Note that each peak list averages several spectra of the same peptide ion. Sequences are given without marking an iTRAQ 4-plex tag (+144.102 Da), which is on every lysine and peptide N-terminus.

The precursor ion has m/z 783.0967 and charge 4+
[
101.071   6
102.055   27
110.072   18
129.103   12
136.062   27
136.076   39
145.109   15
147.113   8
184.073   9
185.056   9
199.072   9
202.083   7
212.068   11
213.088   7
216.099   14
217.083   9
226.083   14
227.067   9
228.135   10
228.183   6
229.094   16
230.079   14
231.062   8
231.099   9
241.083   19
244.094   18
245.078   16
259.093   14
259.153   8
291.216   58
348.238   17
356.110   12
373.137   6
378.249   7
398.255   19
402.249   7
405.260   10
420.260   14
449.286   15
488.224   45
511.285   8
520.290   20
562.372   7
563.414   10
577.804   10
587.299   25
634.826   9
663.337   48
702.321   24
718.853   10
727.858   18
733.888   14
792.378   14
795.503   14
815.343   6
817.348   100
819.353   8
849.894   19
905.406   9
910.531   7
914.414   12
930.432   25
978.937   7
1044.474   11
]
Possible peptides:
1. NNDVDDINEEEDEEGNDEDTMKK (confidence 99%)
PTMs: only the fixed ones
Theoretical neutral mass: 3128.3577 Da
Share of listed intensity explained: 72%
Backbone bonds with an ion: 20 of 22
Order not shown by the fragments: N2-D3, T20-M21
Labelled peaks: imm. E 102.06, intact tag 145.11, internal DT-H2O 199.07, internal ND-CO 202.08, internal NE-CO 216.10, internal DT 217.08, internal NE-H2O 226.08, internal ED-H2O 227.07, internal IN 228.14, internal ND 230.08, internal DD 231.06, internal EE-CO 231.10, internal EE-H2O 241.08, internal NE 244.09, internal ED 245.08, internal EE 259.09, b1 259.15, y1 291.22, internal NEE 373.14, y4 2+ 398.26, b3 488.22, y6-H2O 2+ 511.29, y6 2+ 520.29, y2 563.41, y7 2+ 577.80, b4 587.30, y8 2+ 634.83, y9 2+ 663.34, b5 702.32, y10-H2O 2+ 718.85, y10 2+ 727.86, y11 2+ 792.38, y4 795.50, b6 817.35, y12 2+ 849.89, y13-H2O 2+ 905.41, y5 910.53, y13 2+ 914.41, b7 930.43, y14 2+ 978.94, b8 1044.47

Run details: The biological material was derived from Plasmodium falciparum. Which fragmentation method? HCD.